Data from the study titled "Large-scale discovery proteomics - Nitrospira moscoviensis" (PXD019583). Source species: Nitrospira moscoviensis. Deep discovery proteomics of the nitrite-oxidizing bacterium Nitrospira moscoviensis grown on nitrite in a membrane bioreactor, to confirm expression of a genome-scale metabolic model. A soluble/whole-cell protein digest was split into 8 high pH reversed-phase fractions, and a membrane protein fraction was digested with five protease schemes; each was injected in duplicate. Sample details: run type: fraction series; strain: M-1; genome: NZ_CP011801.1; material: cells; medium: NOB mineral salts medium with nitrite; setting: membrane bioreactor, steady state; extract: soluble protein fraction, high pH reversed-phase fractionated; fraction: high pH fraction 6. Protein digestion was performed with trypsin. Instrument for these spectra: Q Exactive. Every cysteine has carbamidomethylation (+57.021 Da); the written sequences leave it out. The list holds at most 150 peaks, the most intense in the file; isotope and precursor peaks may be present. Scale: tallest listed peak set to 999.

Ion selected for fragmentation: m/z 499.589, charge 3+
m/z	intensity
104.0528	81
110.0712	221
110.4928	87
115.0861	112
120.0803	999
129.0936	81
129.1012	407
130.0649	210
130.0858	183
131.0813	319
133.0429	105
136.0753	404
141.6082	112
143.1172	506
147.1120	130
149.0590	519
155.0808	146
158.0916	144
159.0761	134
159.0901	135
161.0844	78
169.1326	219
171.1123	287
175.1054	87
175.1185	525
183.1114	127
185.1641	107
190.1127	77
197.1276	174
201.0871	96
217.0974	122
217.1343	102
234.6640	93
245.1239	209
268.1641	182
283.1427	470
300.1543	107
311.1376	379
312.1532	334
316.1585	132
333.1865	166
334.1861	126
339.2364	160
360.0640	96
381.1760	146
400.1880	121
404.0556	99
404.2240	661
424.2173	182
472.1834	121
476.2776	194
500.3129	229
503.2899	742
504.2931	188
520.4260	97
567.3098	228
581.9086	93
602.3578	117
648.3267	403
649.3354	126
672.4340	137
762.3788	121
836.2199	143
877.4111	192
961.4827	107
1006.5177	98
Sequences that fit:
#1 FYLPVDCVVAASR (confidence 99%)
Modified residues: only the fixed ones; Elemental formula: C68H105N17O19S; Matched intensity: 50%; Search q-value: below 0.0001; Source protein: Phosphoglycerate kinase (pgk, A0A0K2G913); Organism: Nitrospira moscoviensis; Neutral mass: 1495.745 Da; Stretches of unproven order: F1-Y2, P4-V5, A11-S12
Annotated peaks: 120.0803 [imm F], 131.0813 [AS-CO internal], 133.0429 [imm C(cam)], 136.0753 [imm Y], 158.0916 [y1-NH3], 159.0761 [AS internal], 169.1326 [PV-CO internal], 175.1185 [y1], 197.1276 [PV internal], 245.1239 [y2-NH3], 283.1427 [a2], 311.1376 [b2], 312.1532 [PVD internal], 316.1585 [y3-NH3], 333.1865 [y3], 404.2240 [y4], 424.2173 [b3], 472.1834 [PVDC internal], 503.2899 [y5], 504.2931 [y5 isotope], 602.3578 [y6], 762.3788 [y7], 877.4111 [y8]
Likely interfering peptide: AVPGLVEALGDSTLR (3+, m/z 499.95): 171.1123 [b2], 268.1641 [b3], 476.2776 [y4], 648.3267 [y6], 961.4827 [y9]